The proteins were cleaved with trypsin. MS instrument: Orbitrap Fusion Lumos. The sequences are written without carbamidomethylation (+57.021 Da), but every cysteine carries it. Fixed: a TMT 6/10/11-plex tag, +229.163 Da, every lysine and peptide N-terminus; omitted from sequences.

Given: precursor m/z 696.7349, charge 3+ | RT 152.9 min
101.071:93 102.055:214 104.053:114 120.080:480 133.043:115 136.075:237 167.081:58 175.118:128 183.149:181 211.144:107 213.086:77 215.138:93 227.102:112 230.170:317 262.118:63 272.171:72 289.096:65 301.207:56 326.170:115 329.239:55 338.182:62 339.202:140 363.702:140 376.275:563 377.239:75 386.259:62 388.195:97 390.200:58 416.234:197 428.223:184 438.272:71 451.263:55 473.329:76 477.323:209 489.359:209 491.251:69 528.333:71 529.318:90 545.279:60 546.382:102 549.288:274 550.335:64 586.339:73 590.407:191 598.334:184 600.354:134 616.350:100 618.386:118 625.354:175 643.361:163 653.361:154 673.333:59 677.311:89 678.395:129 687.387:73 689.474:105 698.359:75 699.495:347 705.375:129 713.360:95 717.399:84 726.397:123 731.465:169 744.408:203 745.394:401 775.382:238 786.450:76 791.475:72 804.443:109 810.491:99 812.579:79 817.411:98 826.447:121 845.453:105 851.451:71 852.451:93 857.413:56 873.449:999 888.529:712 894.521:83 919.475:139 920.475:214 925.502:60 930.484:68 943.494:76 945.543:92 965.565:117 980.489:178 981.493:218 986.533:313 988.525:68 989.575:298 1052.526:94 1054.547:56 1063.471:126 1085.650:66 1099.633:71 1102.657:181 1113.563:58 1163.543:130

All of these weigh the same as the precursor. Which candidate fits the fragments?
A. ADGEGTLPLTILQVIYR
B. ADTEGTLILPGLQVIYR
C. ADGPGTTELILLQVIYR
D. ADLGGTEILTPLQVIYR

Answer: D (ADLGGTEILTPLQVIYR). Tally of matched b and y ions: 10 for A, 11 for B, 10 for C and 17 for D.

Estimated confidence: near certain
Identified fragments: imm(Q) at 101.07, imm(E) at 102.06, imm(Y) at 136.08, y1 at 175.12, cleaved tag at 230.17, b1 at 301.21, y2 at 338.18, int(PLQ) at 339.20, b2 at 416.23, int(PLQV) at 438.27, y3 at 451.26, b3 at 529.32, y4 at 550.34, b4 at 586.34, b5-H2O at 625.35, b5 at 643.36, y5 at 678.40, b6-H2O at 726.40, b6 at 744.41, y6 at 791.48, a7 at 845.45, b7 at 873.45, y7 at 888.53, b8 at 986.53, y8 at 989.58, y9 at 1102.66
Further peaks fit a co-eluting peptide: FGDPECQVILPLLK (3+), giving y1 at 376.28, y2 at 489.36, b3 at 549.29, y4 at 699.50, b5 at 775.38, y5 at 812.58, b7 at 1063.47